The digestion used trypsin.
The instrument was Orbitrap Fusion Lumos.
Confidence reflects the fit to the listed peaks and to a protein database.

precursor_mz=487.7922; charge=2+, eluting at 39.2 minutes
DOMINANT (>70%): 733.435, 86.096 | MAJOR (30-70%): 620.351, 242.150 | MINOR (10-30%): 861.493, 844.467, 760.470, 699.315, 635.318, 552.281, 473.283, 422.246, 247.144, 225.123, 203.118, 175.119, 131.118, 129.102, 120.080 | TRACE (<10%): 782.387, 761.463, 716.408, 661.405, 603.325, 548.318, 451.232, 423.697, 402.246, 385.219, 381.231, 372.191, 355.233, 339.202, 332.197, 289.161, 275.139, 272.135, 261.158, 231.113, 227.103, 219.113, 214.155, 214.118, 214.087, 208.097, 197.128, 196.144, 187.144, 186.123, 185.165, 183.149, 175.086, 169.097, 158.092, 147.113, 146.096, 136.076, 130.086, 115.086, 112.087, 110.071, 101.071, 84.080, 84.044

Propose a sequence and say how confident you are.
IQIFAINR
Assignment confidence: secure
Not ruled out: none

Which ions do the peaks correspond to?
84.044 Imm-Q-17
86.096 Imm-L/I
101.071 Imm-Q
112.087 Imm-R-17
120.080 Imm-F
158.092 y1-17
175.119 y1
214.155 a2
219.113 int(FA)
225.123 b2-17
242.150 b2
261.158 int(IF)
272.135 y2-17
289.161 y2
332.197 int(IFA)
355.233 b3
385.219 y3-17
402.246 y3
473.283 y4
603.325 y5-17
620.351 y5
716.408 y6-17
733.435 y6
844.467 y7-17
861.493 y7

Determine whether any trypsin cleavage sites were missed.
No.

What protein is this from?
N-acetylmuramoyl-L-alanine amidase (PI172_0819, A0AAD1BFW5), residues 347 to 354; the same sequence is also encoded elsewhere (other genes: 13).

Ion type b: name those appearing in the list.
b2 and b3.